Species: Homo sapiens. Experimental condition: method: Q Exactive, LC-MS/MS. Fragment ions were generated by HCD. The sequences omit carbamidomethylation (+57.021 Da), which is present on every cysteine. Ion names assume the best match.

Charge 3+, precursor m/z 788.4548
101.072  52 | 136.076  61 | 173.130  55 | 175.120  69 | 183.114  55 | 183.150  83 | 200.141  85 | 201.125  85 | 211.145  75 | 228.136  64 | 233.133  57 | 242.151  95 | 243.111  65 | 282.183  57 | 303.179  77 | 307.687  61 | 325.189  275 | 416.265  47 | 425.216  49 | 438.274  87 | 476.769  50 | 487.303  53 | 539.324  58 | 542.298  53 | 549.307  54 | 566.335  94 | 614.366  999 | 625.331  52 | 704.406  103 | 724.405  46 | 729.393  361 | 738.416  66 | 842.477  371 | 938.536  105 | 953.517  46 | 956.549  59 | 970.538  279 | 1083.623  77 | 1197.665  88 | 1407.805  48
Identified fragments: 101.072: imm(Q), 173.130: a2, 175.120: y1, 183.114: b2-18, 183.150: internal PL-28, 200.141: internal LN-28, 201.125: b2, 211.145: internal PL, 228.136: internal LN, 242.151: internal LQ, 243.111: internal NQ, 282.183: b3-18, 303.179: y2, 307.687: y5(2+), 325.189: internal PLN, 416.265: y3, 438.274: internal PLNL, 476.769: y8-18(2+), 542.298: b5, 566.335: internal PLNLQ, 614.366: y5, 704.406: y12(2+), 724.405: b7-18, 729.393: y6, 842.477: y7, 938.536: b9-18, 953.517: y8-17, 956.549: b9, 970.538: y8, 1083.623: y9, 1197.665: y10, 1407.805: y12
Possible peptides:
#1 VTVNQSLLTPLNLQIDPTIQR (99%)
Modifications: none | Monoisotopic mass: 2362.3220 Da | Intensity explained: 90% | Source protein: Keratin, type II cytoskeletal 6A (KRT6A, P02538) | Protein positions: 138-158 | Species: Homo sapiens | Observed mass: 2362.343 Da